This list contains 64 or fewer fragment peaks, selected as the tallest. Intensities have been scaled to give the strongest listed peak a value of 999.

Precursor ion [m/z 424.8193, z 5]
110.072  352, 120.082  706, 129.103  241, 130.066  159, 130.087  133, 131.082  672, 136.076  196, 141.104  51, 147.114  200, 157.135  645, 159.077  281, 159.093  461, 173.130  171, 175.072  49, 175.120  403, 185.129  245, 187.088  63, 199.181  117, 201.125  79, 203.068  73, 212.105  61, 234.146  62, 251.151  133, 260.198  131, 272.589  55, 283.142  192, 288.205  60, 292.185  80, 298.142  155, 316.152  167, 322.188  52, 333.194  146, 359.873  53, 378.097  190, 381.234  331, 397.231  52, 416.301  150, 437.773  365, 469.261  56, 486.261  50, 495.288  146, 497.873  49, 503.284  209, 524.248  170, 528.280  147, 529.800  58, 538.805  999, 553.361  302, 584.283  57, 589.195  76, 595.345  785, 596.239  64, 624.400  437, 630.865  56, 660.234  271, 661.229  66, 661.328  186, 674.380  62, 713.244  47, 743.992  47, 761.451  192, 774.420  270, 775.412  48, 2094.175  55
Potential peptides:
* DDM[+15.9949]PNALSALSDLHAHKLR	99%
Calculated monoisotopic mass: 2119.0480 Da
Protein match: Hemoglobin subunit alpha (HBA1, P69905)
Protein positions: 75-93
Protein's organism: Homo sapiens
Neutral mass: 2119.060 Da
Stretches of unproven order: D1-M3, P4-N5
Assigned peaks: 110.072 (immonium H); 131.082 (int(SA-CO)); 157.135 (int(AL-CO)); 159.077 (int(SA)); 173.130 (int(LS-CO)); 175.120 (y1+); 185.129 (int(AL)); 201.125 (int(LS)); 203.068 (a2+); 212.105 (int(PN)); 251.151 (int(LH)); 283.142 (int(PNA)); 288.205 (y2+); 292.185 (y7+++); 298.142 (int(LSD-H2O)); 316.152 (int(LSD)); 322.188 (int(LHA)); 378.097 (b3+); 381.234 (y6++); 397.231 (y10+++); 416.301 (y3+); 437.773 (y7++); 495.288 (y8++); 529.800 (y9-H2O++); 538.805 (y9++); 553.361 (y4+); 589.195 (b5+); 595.345 (y10++); 624.400 (y5+); 630.865 (y11++); 660.234 (b6+); 674.380 (y12++); 761.451 (y6+)

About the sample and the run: This sample is of Homo sapiens origin. Sample conditions: method: Q Exactive, LC-MS/MS. Fragmentation: HCD.